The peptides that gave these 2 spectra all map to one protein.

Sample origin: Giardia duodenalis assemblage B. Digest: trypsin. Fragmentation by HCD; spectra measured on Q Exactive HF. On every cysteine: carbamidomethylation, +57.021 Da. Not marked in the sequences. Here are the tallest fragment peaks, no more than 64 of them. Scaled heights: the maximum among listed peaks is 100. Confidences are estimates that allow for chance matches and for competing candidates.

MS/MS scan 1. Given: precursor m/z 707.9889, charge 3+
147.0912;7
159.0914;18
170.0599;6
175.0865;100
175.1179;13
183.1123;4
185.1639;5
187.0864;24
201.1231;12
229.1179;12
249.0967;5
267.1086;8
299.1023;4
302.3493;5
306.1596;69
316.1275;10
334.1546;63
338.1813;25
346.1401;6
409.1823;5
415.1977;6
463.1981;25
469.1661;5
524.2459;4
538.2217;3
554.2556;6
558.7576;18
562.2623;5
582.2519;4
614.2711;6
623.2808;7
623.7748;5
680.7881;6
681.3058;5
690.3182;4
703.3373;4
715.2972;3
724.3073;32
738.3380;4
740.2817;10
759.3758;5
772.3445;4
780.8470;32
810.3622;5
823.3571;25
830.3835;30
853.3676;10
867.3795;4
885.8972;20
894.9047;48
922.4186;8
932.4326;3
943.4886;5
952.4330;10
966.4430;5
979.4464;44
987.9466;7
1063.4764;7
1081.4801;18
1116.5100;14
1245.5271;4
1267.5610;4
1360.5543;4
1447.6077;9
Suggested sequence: FWEVISDEHGVDPSGEYR, almost certain, 99%
Fragment matches: 159.0914 W immonium, 175.1179 y1, 183.1123 int. IS-H2O, 201.1231 int. IS, 229.1179 int. EV, 249.0967 int. EH-H2O, 267.1086 int. EH, 306.1596 a2, 316.1275 int. WE, 334.1546 b2, 338.1813 y2, 409.1823 int. HGVD, 415.1977 int. WEV, 463.1981 b3, 469.1661 int. SDEH, 524.2459 y4, 558.7576 y10 2+, 562.2623 b4, 614.2711 y11-H2O 2+, 623.2808 y11 2+, 680.7881 y12 2+, 690.3182 y6-H2O, 715.2972 y13-H2O 2+, 724.3073 y13 2+, 772.3445 y14-NH3 2+, 780.8470 y14 2+, 823.3571 y7, 830.3835 y15 2+, 885.8972 y16-H2O 2+, 894.9047 y16 2+, 922.4186 y8, 979.4464 y9, 987.9466 y17 2+, 1116.5100 y10, 1360.5543 y12, 1447.6077 y13

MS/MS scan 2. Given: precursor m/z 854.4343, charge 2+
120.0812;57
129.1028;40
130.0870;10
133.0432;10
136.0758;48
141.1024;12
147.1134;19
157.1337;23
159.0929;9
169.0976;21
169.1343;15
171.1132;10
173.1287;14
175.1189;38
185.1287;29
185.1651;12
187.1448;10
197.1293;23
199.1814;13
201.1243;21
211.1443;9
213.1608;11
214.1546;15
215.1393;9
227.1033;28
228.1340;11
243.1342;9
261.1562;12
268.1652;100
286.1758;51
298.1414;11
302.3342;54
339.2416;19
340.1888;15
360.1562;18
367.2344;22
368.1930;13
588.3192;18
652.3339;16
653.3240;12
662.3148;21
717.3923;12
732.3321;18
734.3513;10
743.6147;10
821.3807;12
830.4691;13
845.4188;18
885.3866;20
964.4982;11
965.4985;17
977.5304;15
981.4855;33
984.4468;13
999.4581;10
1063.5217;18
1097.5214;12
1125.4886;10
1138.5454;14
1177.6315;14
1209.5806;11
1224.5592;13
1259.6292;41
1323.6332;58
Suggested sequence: ALTVPELVSQM[Oxidation]FDNK, almost certain, 99%
Fragment matches: 120.0812 F immonium, 129.1028 y1-H2O, 130.0870 y1-NH3, 147.1134 y1, 157.1337 a2, 185.1287 b2, 261.1562 y2, 268.1652 b3-H2O, 286.1758 b3, 340.1888 int. PEL, 367.2344 b4-H2O, 662.3148 y11 2+, 734.3513 y6-CH4SO, 821.3807 y7-CH4SO, 845.4188 precursor-H2O 2+, 885.3866 y7, 984.4468 y8, 1097.5214 y9, 1259.6292 y11-CH4SO, 1323.6332 y11

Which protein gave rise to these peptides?
Tubulin beta chain (QR46_4886, A0A132NM57).

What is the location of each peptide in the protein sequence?
FWEVISDEHGVDPSGEYR (20-37), ALTVPELVSQMFDNK (283-297).

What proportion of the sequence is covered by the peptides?
Of the 447 residues in the protein, the peptides cover 33, or 7%.